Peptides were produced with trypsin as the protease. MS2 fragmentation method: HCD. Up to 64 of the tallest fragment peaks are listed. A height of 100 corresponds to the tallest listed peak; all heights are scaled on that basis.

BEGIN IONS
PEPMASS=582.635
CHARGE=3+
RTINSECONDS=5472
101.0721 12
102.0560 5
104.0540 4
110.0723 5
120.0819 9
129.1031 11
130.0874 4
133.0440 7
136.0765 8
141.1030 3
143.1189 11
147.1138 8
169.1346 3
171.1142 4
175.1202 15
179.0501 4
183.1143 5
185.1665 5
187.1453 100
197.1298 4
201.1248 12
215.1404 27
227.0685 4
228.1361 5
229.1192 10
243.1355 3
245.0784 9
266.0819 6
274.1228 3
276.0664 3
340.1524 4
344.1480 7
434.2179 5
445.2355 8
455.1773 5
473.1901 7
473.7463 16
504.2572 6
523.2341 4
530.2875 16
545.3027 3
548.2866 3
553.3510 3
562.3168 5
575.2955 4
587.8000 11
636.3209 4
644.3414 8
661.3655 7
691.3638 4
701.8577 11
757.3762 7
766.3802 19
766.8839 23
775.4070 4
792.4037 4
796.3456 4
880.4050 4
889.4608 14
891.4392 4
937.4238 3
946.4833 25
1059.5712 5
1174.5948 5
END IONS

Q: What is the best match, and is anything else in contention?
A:
#1 TLEDIDLGPTEKC(+57.02)VR - secure, 99%

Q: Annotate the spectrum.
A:
102.0560	Imm-E
133.0440	Imm-C(cam)
143.1189	internal-LG-28
171.1142	internal-LG
175.1202	y1
187.1453	a2
197.1298	b2-18
201.1248	internal-DI-28
215.1404	b2
227.0685	internal-ED-18
229.1192	internal-DI
243.1355	internal-LE
245.0784	internal-ED
344.1480	internal-DID
434.2179	y3
445.2355	y7(2+)
473.1901	internal-EDID
473.7463	y8(2+)
530.2875	y9(2+)
562.3168	y4
587.8000	y10(2+)
644.3414	y11(2+)
691.3638	y5
701.8577	y12(2+)
757.3762	y13-18(2+)
766.3802	y13(2+)
766.8839	y13(2+) 13C
792.4037	y6
889.4608	y7
946.4833	y8
1059.5712	y9
1174.5948	y10

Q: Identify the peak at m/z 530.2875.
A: You are looking at y9(2+) at m/z 530.2875, which corresponds to the last 9 residues (LGPTEKCVR), charge 2+.

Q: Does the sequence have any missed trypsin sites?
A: No cut occurred after K12, so the count is 1.

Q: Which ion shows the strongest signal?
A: The peak at m/z 187.1453 comes from a2, that is, the first 2 residues (TL), charge 1+, minus CO.

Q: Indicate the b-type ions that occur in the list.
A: b2.